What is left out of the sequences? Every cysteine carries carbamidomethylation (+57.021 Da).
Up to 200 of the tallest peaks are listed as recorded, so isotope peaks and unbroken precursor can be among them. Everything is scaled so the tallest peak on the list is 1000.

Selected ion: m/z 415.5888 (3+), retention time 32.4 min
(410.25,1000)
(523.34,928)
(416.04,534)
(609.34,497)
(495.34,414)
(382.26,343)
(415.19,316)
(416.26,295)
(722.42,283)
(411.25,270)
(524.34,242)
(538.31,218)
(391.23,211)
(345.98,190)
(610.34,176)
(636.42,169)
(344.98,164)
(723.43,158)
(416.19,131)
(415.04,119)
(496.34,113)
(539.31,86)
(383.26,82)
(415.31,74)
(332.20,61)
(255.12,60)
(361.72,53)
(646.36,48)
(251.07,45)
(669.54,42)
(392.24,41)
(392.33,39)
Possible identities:
- RGPVILAFFPK (99%)
Mods: none | Theoretical neutral mass: 1243.7441 Da | Error: +0.4 ppm | Explained intensity: 72% | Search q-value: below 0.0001 | Protein match: thioredoxin-dependent peroxiredoxin (MXAN_6310, Q1CYT8) | Stretches of unproven order: R1-V4, F9-K11
Marked peaks: internal LAF at 332.20, y6(2+) at 361.72, a4 at 382.26, a4+i at 383.26, y3 at 391.23, b4-18 at 392.24, b4 at 410.25, b4+i at 411.25, a5 at 495.34, a5+i at 496.34, b5 at 523.34, b5+i at 524.34, y4 at 538.31, y4+i at 539.31, y5 at 609.34, y5+i at 610.34, b6 at 636.42, y6 at 722.42, y6+i at 723.43

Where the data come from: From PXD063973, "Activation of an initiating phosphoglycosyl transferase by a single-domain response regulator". The sample is from Myxococcus xanthus DK 1622. Experimental condition: strain: DK1622 background; material: cells. The proteins had been digested by trypsin. Fragmentation by HCD; spectra measured on Orbitrap Exploris 480.